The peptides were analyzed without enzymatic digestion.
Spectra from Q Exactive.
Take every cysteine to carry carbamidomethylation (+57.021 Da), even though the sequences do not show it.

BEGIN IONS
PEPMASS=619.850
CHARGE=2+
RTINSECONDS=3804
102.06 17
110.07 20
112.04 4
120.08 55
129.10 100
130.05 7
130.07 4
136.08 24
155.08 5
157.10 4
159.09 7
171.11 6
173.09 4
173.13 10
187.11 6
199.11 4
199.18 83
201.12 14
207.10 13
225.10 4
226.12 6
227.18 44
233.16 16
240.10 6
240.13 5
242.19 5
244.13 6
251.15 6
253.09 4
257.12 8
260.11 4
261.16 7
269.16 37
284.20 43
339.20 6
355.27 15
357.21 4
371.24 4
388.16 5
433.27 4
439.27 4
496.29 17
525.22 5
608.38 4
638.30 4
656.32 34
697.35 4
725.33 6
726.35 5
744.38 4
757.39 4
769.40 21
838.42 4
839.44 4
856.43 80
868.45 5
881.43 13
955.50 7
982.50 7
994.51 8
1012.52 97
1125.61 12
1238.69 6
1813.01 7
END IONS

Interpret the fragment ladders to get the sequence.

Charge 2+ and m/z 619.850 put the neutral mass of the precursor at 1237.685 Da.

The y ladder begins at 19.018 (water plus a proton) and is read from the C-terminus:
y2 269.16: +250.14 = maybe H + L/I; order not shown
y4 439.27: +170.11 = maybe A + V, or G + L/I; order not shown
y5 496.29: +57.02 = G
y6 656.32: +160.03 = C(+57.02)
y7 769.40: +113.08 = L/I
y8 856.43: +87.03 = S
y9 955.50: +99.07 = V
y10 1012.52: +57.02 = G
y11 1125.61: +113.09 = L/I
The last y ion falls 113.08 short of MH+, which corresponds to L/I

Series: b; read from: N-terminus; start: a proton (1.007):
b2 227.18: +226.17 = possibly L/I + L/I
b3 284.20: +57.02 = G

Reading, N- to C-terminus: LLGVSLCG{170.11}{250.14} (unresolved stretches are given as masses). L = Leu or Ile.

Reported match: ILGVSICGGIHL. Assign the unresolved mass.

GI accounts for the 170.11 gap (calc. 170.106).
HL accounts for the 250.14 gap (calc. 250.143).
The peptide's calculated mass is 1237.685 Da.

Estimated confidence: 99%
Annotated peaks: immonium H 110.07 | int. GV-CO 129.10 | int. GV 157.10 | int. LG 171.11 | int. SI-CO 173.13 | int. VS 187.11 | a2 199.18 | int. SI 201.12 | int. GVS-H2O 226.12 | b2 227.18 | int. GVS 244.13 | y2-H2O 251.15 | y2 269.16 | b3 284.20 | int. LGVS 357.21 | int. ICGG 388.16 | y4 439.27 | y5 496.29 | y6 656.32 | y7 769.40 | y8-H2O 838.42 | b9-H2O 839.44 | y8 856.43 | y9 955.50 | y10-H2O 994.51 | y10 1012.52 | y11 1125.61 | p 1238.69